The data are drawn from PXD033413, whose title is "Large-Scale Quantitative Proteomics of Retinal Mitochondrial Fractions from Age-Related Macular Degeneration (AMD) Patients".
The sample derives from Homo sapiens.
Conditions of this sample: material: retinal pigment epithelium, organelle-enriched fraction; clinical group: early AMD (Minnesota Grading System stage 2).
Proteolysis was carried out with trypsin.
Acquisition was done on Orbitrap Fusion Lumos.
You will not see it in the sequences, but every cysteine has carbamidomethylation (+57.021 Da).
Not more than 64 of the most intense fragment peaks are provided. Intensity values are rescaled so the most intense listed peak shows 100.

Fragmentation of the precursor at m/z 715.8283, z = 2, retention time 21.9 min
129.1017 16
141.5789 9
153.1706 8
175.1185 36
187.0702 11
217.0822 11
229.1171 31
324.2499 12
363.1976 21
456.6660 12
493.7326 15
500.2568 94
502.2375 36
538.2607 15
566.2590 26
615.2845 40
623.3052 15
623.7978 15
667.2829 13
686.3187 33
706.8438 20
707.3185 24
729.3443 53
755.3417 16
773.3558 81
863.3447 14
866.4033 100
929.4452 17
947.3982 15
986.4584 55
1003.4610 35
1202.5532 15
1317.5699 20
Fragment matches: y1+ at 175.1185 | int(EG) at 187.0702 | int(SE) at 217.0822 | b2+ at 229.1171 | y3+ at 363.1976 | y10++ at 493.7326 | y4+ at 500.2568 | y5+ at 615.2845 | y6+ at 686.3187 | precursor-NH3++ at 707.3185 | y7-H2O+ at 755.3417 | y7+ at 773.3558 | y9+ at 929.4452 | y10+ at 986.4584 | y12+ at 1202.5532 | y13+ at 1317.5699
Peptide call: IDSEGGVSAN(deam)HTSR
Certainty: very strong, 99%
Modifications: deamidation on N10
Calculated monoisotopic mass: 1429.6433 Da
Cleavages seen: 10 of 13
From protein: Peroxisomal multifunctional enzyme type 2 (HSD17B4, P51659)
Position in protein: 302-315
Species: Homo sapiens
Observed mass: 1429.642 Da
Order not fixed by the main ion series: S3-E4, G6-V7, T12-S13